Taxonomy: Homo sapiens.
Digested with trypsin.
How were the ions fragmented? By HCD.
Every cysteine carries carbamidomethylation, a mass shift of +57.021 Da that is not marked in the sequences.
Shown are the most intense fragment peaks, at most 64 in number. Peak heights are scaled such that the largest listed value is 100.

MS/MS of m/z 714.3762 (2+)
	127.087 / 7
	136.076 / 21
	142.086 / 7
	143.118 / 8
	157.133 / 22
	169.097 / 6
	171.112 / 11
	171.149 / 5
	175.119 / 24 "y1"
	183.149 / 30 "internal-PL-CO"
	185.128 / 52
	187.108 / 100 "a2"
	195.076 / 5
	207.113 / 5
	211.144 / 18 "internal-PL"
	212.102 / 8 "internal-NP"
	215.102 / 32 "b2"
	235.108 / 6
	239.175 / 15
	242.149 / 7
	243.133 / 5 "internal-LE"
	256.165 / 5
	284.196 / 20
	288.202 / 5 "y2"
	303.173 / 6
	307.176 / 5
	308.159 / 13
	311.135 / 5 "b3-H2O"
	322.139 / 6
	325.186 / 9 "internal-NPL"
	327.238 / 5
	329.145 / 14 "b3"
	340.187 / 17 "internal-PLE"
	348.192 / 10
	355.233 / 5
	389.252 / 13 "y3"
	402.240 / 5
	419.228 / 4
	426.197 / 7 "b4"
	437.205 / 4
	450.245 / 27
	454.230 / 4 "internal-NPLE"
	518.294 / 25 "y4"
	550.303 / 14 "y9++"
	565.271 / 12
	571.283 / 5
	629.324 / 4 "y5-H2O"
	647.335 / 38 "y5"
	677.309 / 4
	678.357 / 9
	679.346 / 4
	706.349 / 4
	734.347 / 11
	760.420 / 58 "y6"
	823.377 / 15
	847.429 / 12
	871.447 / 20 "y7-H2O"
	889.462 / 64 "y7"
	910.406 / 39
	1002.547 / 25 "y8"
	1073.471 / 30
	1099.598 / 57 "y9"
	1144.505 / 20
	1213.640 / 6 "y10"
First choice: DVNPLELEQ[Deamidated]TIR (confidence 0.90)
Formula: C61H102N16O23; Error: +5.2 ppm; Matched intensity: 57%; Bonds covered: 10 of 11; Protein: Dynein axonemal intermediate chain 2 (DNAI2, Q9GZS0); Location: 84-95; Residues whose order the peaks leave open: D1-V2